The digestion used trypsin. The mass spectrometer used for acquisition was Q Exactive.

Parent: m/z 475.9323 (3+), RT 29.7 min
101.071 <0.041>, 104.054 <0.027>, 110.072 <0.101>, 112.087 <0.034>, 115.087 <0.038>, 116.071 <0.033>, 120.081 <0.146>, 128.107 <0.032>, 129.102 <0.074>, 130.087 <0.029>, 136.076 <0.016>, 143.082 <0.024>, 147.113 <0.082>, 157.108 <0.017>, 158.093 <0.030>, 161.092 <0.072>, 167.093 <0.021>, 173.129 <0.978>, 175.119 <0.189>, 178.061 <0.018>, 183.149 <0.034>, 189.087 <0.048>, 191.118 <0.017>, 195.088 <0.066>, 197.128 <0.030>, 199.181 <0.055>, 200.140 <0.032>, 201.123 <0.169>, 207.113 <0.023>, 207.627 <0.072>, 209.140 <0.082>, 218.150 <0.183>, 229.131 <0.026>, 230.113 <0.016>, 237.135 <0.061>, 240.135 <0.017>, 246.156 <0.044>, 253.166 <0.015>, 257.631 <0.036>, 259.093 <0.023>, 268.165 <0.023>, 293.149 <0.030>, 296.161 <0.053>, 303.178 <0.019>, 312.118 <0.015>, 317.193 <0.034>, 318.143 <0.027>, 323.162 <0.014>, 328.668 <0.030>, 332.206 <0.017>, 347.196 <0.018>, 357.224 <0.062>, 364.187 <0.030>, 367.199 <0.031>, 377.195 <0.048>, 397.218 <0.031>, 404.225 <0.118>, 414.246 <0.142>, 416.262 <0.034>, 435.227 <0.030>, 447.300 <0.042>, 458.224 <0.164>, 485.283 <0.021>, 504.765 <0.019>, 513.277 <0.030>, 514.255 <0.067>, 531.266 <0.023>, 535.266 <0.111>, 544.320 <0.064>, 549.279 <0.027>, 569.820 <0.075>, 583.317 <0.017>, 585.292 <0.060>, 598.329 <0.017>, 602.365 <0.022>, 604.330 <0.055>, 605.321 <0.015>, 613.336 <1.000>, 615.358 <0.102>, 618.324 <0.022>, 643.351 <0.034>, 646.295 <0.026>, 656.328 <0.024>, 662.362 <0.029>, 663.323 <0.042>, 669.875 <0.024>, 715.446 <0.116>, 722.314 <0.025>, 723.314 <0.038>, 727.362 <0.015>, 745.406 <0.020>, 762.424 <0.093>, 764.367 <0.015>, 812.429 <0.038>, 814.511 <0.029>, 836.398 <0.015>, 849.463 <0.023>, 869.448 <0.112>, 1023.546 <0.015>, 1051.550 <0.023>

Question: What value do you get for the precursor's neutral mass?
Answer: By the relation M = (m/z − 1.00728) × 3, M is 1424.775 Da.

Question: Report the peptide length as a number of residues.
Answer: 14 residues in total.

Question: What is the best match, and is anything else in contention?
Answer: SLSLRPEGTAPAAR
Assignment confidence: confident, 99%

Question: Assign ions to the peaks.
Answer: 112.087: imm. R-NH3 | 115.087: int. AA-CO | 143.082: int. AA | 157.108: y1-H2O | 158.093: y1-NH3 | 173.129: a2 | 175.119: y1 | 201.123: b2 | 207.627: y4++ | 229.131: y2-NH3 | 230.113: int. GTA | 240.135: int. APA | 246.156: y2 | 317.193: y3 | 357.224: int. SLR | 397.218: y4-NH3 | 414.246: y4 | 435.227: y9++ | 485.283: y5 | 504.765: y10-NH3++ | 513.277: y10++ | 569.820: y11++ | 604.330: y12-H2O++ | 613.336: y12++ | 643.351: y7 | 669.875: y13++ | 869.448: y9
Likely interfering peptide: TSFAQLQR, charge 2, m/z 475.76; its peaks: 189.087: b2 | 303.178: y2 | 416.262: y3 | 544.320: y4 | 615.358: y5 | 762.424: y6 | 849.463: y7